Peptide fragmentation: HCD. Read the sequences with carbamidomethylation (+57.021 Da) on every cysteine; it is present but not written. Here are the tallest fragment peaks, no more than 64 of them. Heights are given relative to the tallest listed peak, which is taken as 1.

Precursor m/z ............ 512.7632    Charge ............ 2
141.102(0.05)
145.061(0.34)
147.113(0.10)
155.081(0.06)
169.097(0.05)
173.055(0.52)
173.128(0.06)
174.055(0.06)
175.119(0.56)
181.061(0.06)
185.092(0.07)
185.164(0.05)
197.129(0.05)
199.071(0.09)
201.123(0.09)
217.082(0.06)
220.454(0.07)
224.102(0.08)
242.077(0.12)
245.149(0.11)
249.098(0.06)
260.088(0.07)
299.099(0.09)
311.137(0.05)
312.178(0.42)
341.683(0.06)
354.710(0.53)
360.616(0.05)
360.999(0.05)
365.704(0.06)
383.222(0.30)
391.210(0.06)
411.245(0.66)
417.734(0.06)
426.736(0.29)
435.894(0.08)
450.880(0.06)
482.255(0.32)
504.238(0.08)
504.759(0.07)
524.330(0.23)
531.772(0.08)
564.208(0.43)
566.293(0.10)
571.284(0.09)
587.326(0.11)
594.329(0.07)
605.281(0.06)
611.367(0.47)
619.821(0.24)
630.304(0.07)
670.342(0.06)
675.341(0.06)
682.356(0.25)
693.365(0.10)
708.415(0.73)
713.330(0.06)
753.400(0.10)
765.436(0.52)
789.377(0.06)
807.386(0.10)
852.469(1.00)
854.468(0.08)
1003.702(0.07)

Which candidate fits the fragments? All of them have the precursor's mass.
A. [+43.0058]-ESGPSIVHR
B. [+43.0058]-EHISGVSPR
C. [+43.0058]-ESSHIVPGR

Choice A, [+43.0058]-ESGPSIVHR. The b and y ion matches total 13 for A, 4 for B and 7 for C.

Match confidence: confident, 99%
Fragment matches:
- y8, 852.469
- y6, 708.415
- y3, 411.245
- y1, 175.119
- y6(2+), 354.710
- b1, 173.055
- y7, 765.436
- y5, 611.367
- y2, 312.178
- a1, 145.061
- y7(2+), 383.222
- y8(2+), 426.736
- y4, 524.330
- b2-18, 242.077
- int SI, 201.123
- b3-18, 299.099
- b2, 260.088
- int PS, 185.092
- int SI-28, 173.128
- int GP, 155.081
- y8-18(2+), 417.734